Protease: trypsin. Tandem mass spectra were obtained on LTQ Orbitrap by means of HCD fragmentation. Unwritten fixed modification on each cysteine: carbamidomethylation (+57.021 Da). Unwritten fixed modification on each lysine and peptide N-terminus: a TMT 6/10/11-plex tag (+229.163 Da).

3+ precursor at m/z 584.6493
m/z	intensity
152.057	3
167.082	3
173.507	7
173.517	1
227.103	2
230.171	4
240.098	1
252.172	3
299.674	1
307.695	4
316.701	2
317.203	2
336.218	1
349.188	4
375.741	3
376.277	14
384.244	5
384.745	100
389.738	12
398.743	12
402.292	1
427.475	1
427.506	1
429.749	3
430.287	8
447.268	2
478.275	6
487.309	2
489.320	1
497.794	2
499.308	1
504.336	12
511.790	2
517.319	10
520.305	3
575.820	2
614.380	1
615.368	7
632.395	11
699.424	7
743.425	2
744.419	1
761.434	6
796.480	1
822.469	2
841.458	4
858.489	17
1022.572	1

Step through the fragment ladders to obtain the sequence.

Precursor m/z = 584.6493, charge = 3+, neutral mass = 1750.926 Da.

The y ions, taken from the C-terminus, build up from water plus a proton (19.018):
y1 376.277: +357.259 = K(+229.16)
y2 504.336: +128.059 = Q
y3 632.395: +128.059 = Q
y4 761.434: +129.039 = E
y5 858.489: +97.055 = P
Remainder from the last y ion to MH+: 893.44 = a gap of unknown composition

Here is the b series, read from the N-terminus and starting from a proton (1.007):
b1 317.203: +316.196 = S with the terminal +229.16
b2 430.287: +113.084 = L/I
b3 517.319: +87.032 = S

Joining the ladders at b 517.319 and y 858.489: 377.13 = a gap of unknown composition

The steps fix SLS(377.13 Da)PEQQK, where a mass stands for residues that they leave open. Leu and Ile weigh the same, so both are written L.

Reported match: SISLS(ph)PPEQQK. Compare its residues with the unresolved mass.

377.13 Da is LS(ph)P, whose residues add up to 377.135.
Its calculated mass is 1750.927 Da, and the precursor gives 1750.926.

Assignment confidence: 99%
Peak labels: 230.171 is whole tag; 316.701 is y3^2; 317.203 is b1; 376.277 is y1; 402.292 is a2; 429.749 is y5^2; 430.287 is b2; 478.275 is y6^2; 487.309 is y2-17; 489.320 is a3; 499.308 is b3-18; 504.336 is y2; 517.319 is b3; 614.380 is y3-18; 615.368 is y3-17; 632.395 is y3; 699.424 is b5-98; 743.425 is y4-18; 761.434 is y4; 796.480 is b6-98; 841.458 is y5-17; 858.489 is y5; 1022.572 is b8-98